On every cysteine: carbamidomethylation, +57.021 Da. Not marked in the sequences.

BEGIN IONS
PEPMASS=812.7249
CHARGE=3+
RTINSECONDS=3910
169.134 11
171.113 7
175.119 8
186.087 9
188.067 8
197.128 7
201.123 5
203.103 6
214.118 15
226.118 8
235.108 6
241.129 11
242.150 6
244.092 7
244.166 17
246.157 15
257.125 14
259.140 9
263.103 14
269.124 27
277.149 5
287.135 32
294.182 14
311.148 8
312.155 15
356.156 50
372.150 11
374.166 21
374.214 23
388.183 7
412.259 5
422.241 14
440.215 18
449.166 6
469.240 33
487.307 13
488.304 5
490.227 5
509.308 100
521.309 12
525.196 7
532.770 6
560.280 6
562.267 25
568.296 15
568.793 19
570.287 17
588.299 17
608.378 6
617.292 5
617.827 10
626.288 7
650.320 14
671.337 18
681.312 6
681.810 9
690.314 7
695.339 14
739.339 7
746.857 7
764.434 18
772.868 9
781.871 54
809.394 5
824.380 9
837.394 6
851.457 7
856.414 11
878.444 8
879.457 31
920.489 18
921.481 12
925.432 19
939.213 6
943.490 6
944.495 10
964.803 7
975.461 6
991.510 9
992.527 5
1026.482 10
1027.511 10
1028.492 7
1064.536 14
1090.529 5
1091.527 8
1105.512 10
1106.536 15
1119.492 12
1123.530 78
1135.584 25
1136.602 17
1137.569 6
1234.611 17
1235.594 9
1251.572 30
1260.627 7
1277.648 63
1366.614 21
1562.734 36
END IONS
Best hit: [Carbamyl]-GSVSLTTGQPVDQPTTESCSTLK
Posterior probability: 0.99
Bonds covered: 12 of 22
Measured neutral mass: 2435.153 Da
Stretches of unproven order: G1-S2, T7-Q9, P10-V11, D12-Q13, S18-K23
What each peak is: 695.34 (y_6) | 824.38 (y_7) | 925.43 (y_8) | 1026.48 (y_9) | 1123.53 (y_10) | 562.27 (y_10^2) | 1366.61 (y_12) | 1562.73 (y_14) | 781.87 (y_14^2) | 975.46 (y_18^2) | 188.07 (b_2) | 287.14 (b_3) | 374.17 (b_4) | 588.30 (b_6) | 1105.51 (y_10-H2O) | 617.29 (y_11-H2O^2) | 772.87 (y_14-H2O^2) | 837.39 (y_15-NH3^2) | 269.12 (b_3-H2O) | 356.16 (b_4-H2O) | 469.24 (b_5-H2O) | 570.29 (b_6-H2O) | 671.34 (b_7-H2O) | 856.41 (b_9-H2O) | 259.14 (a_3) | 312.16 (int(PVD)) | 388.18 (int(TTGQ)) | 440.22 (int(QPVD))

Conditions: The sample analysed here came from Homo sapiens. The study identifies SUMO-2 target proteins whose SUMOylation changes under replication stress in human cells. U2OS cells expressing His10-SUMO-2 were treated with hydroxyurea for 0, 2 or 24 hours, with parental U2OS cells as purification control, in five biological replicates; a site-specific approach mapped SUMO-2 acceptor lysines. Recorded for this sample: strain: U2OS; treatment: hydroxyurea; time: 2 h; extract: His10-SUMO-2 conjugate purification (denaturing). Protease used: trypsin. The fragmentation method was HCD.